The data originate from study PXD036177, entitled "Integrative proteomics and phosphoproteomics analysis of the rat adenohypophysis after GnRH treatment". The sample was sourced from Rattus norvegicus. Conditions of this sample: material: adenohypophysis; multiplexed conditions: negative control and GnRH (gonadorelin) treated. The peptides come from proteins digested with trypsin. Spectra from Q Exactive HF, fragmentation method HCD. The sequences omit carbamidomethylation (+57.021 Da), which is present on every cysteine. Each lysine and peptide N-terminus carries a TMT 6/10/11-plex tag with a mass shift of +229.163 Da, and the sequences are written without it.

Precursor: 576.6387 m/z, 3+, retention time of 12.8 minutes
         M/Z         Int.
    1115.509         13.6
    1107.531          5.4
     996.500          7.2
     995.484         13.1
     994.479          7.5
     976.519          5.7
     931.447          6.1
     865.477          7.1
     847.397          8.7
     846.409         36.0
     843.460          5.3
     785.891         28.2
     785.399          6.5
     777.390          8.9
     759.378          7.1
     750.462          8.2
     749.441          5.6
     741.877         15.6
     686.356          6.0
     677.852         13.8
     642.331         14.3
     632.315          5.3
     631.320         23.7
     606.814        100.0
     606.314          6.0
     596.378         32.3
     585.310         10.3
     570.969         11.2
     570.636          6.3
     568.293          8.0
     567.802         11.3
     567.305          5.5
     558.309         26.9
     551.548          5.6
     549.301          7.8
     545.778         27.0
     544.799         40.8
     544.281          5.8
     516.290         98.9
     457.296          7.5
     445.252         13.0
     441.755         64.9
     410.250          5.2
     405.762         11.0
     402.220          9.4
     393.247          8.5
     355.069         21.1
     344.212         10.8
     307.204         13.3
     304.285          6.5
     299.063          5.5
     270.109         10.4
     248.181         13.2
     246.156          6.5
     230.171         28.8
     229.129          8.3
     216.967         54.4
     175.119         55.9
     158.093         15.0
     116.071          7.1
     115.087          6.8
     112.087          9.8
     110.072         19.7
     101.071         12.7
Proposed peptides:
1) NLRPGDSQN[Deamidated]AAQAR 99%
Modifications: deamidation on N9 | Monoisotopic mass: 1726.8913 Da | Mass error: +1.7 ppm | Share of listed intensity explained: 60% | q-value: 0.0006 | Precursor neutral mass: 1726.894 Da
Peaks accounted for: {"imm Q": 101.07, "imm R-NH3": 112.09, "y1-NH3": 158.09, "y1": 175.12, "y2-NH3": 229.13, "whole tag": 230.17, "y2": 246.16, "internal PGD": 270.11, "b3^2": 307.20, "b1": 344.21, "b6^2": 441.76, "y4": 445.25, "b2": 457.30, "y5": 516.29, "b8^2": 549.30, "precursor-H2O^3": 570.64, "precursor-NH3^3": 570.97, "b3-NH3": 596.38, "b9^2": 606.81, "y6": 631.32, "b10^2": 642.33, "b11^2": 677.85, "b12^2": 741.88, "y7": 759.38, "b13^2": 777.39, "y8": 846.41, "b6-NH3": 865.48, "y11": 1115.51}